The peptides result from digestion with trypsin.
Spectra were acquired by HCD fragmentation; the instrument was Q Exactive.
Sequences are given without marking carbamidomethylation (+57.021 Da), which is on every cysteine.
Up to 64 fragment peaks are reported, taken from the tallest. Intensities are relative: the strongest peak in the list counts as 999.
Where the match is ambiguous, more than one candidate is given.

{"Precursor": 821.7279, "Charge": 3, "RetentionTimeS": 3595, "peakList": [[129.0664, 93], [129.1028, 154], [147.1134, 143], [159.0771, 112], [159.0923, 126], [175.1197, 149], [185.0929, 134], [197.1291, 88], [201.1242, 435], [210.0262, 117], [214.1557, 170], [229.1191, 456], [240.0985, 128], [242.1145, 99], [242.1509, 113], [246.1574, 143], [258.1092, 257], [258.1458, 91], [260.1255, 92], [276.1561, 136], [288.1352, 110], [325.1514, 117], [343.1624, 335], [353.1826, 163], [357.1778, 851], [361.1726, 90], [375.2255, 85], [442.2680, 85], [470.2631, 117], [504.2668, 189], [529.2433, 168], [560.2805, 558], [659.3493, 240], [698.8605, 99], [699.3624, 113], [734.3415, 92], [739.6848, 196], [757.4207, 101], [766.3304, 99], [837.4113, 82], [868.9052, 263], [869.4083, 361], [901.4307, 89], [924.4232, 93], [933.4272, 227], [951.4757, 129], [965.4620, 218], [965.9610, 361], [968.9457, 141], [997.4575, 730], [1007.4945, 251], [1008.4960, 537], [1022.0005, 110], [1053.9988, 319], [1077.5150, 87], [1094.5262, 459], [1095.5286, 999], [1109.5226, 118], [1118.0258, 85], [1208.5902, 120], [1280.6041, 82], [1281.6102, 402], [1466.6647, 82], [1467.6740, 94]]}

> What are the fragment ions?
147.1134 (y1 +K); 276.1561 (y2 +E); 375.2255 (y3 +V); 504.2668 (y4 +E); 766.3304 (y6 +M(ox)D); 1208.5902 (y10); 1466.6647 (y12 +EE); 868.9052 (y15 2+ +GNV); 933.4272 (y16 2+ +E); 968.9457 (y17 2+ +A); 997.4575 (y18 2+ +G); 1053.9988 (y19 2+ +L); 1118.0258 (y20 2+ +Q); 229.1191 (b2 +VE); 357.1778 (b3 +Q); 470.2631 (b4 +L); 129.1028 (y1-H2O); 258.1458 (y2-H2O); 901.4307 (y16-CH4SO 2+); 924.4232 (y16-H2O 2+); 965.4620 (y18-CH4SO 2+); 1022.0005 (y19-CH4SO 2+); 1109.5226 (b11-NH3); 201.1242 (a2); 442.2680 (a4); 240.0985 (int GAE-H2O); 242.1509 (int LGA); 258.1092 (int GAE); 325.1514 (int NVE-H2O); 343.1624 (int NVE); 869.4083 (y15 2+ isotope); 965.9610 (y18-CH4SO 2+ isotope); 1467.6740 (y12 isotope)

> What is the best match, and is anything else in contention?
{"VEQLGAEGNVEESQKVM(ox)DEVEK": 0.99}